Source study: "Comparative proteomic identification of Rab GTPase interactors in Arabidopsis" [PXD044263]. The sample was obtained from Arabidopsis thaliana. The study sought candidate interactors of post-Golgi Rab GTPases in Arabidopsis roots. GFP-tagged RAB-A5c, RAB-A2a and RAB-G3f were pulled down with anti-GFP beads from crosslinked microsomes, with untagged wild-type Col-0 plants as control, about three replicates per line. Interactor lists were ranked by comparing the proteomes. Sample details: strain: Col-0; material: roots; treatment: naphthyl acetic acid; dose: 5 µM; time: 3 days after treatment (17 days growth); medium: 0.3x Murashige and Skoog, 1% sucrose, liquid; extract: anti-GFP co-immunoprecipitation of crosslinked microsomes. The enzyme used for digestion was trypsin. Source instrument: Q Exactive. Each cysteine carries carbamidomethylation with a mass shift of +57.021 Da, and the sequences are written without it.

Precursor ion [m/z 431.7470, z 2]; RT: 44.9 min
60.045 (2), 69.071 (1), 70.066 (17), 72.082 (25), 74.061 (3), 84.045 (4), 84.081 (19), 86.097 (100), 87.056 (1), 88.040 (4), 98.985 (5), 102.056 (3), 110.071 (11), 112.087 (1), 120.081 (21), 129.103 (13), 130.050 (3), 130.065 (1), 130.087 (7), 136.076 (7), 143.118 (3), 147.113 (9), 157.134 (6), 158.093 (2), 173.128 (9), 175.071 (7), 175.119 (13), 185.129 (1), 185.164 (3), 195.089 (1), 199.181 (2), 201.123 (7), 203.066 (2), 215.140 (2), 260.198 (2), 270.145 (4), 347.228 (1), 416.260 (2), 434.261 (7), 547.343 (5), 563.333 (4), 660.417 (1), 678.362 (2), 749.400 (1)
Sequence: DSLISSLK
Match probability: 99%
Mods: none
Chemical formula: C37H67N9O14
Precursor mass error: -1.5 ppm
Backbone bonds with an ion: 6 of 7
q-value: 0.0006
Neutral mass: 861.479 Da
Order not shown by the fragments: D1-S2
Peaks accounted for: y1 147.11, y2 260.20, y3 347.23, y4 434.26, y5 547.34, b2 203.07, y1-H2O 129.10, y1-NH3 130.09, a1 88.04, a2 175.07, internal-SL-CO 173.13, internal-SL 201.12, immonium S 60.05, immonium K-NH3 84.08, immonium L/I 86.10